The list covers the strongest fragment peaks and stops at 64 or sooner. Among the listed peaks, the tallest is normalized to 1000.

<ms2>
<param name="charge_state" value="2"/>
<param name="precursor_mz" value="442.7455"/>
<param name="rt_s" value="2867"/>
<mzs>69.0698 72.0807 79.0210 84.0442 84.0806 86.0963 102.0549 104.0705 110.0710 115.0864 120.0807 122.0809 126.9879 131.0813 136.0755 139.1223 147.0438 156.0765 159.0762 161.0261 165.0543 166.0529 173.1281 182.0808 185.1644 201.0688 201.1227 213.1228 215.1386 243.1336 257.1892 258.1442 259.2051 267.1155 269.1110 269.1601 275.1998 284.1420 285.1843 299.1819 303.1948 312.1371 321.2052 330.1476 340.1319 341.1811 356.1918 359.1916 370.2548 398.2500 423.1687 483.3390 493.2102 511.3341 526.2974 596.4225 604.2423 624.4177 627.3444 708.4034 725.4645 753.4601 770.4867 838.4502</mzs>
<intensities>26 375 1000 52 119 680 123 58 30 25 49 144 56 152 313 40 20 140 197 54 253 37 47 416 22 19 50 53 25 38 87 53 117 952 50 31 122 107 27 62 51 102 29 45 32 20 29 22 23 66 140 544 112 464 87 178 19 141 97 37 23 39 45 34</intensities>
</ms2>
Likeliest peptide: SAVTGLSLH
Probability: 0.99
Lower-ranked matches: -
Chemical formula: C38H65N11O13
Precursor mass error: +0.1 ppm
Share of listed intensity explained: 23%
Cleavages seen: 6 of 8
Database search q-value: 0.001
From protein: Pre-mRNA-processing factor 19 (PRPF19, Q9UMS4)
Protein positions: 307-315
Species: Homo sapiens
Neutral mass: 883.476 Da
Order not fixed by the main ion series: S1-A2, G5-L6
Annotation: imm. V (72.0807), imm. L/I (86.0963), imm. H (110.0710), a(2) (131.0813), y(1) (156.0765), b(2) (159.0762), b(3) (258.1442), y(2) (269.1601), b(4)-H2O (341.1811), y(3) (356.1918), b(4) (359.1916), y(5) (526.2974), y(6) (627.3444), y(7)-H2O (708.4034)

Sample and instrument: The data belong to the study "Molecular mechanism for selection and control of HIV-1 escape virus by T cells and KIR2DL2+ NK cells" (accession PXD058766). Organisms in this study: Homo sapiens and Human immunodeficiency virus 1. The study examines how HLA-C*12:02-restricted CD8+ T cells select an HIV-1 Pol escape mutant (PolV472A) and how KIR2DL2+ NK cells recognise cells infected with it. HLA class I immunopeptidomes were profiled from CD4.221-C*12:02 cells infected with wild-type NL4-3 or the PolV472A mutant virus, each sample split into odd and even HPLC fraction pools. Sample details: strain: CD4.221-C*12:02; material: B lymphoblastoid cells; treatment: HIV-1 NL4-3 infection; genotype: virus wild type; time: 3 days post infection; extract: HLA class I peptides (W6/32 immunoprecipitation); fraction: odd fraction pool. Digestion protocol: none (no protease). Acquired on Q Exactive HF.